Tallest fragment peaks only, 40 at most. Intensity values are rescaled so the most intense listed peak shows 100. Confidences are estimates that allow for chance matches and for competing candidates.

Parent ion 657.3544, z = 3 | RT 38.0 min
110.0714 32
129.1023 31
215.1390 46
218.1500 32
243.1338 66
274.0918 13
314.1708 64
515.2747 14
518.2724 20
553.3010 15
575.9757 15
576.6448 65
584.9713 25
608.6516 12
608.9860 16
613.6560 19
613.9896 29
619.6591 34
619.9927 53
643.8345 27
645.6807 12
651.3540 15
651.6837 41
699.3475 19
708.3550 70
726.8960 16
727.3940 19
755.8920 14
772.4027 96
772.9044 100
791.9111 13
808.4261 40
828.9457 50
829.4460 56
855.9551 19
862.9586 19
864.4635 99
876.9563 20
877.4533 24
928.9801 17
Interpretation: LEALKENGGARLAEYHAK - 0.99
Monoisotopic mass: 1969.0381 Da | Precursor mass error: +1.6 ppm | Share of listed intensity explained: 84% | Backbone bonds with an ion: 9 of 17 | From protein: Apolipoprotein A-I (APOA1, P02647) | Location: 202-219 | Observed mass: 1969.041 Da
Interpreted peaks:
218.15 y_2
518.27 y_4
643.83 y_12 2+
708.36 y_13 2+
772.40 y_14 2+
828.95 y_15 2+
864.46 y_16 2+
576.64 y_16 3+
928.98 y_17 2+
619.66 y_17 3+
243.13 b_2
314.17 b_3
726.90 b_14 2+
808.43 b_15 2+
876.96 b_16 2+
129.10 y_1-H2O
699.35 y_13-H2O 2+
855.96 y_16-NH3 2+
215.14 a_2
651.35 precursor-H2O 3+
651.68 precursor-NH3 3+
110.07 imm. H
619.99 y_17 3+ M+1
727.39 b_14 2+ M+1
772.90 y_14 2+ M+1
829.45 y_15 2+ M+1
877.45 b_16 2+ M+1

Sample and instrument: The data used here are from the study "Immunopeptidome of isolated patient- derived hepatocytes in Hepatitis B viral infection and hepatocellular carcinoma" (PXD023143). The sample derives from Homo sapiens. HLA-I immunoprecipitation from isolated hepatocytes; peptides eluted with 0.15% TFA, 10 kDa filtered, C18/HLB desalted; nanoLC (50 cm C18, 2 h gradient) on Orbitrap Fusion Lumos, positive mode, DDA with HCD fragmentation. Enzyme: none (no digestion step). MS/MS on Orbitrap Fusion Lumos, fragmentation by HCD.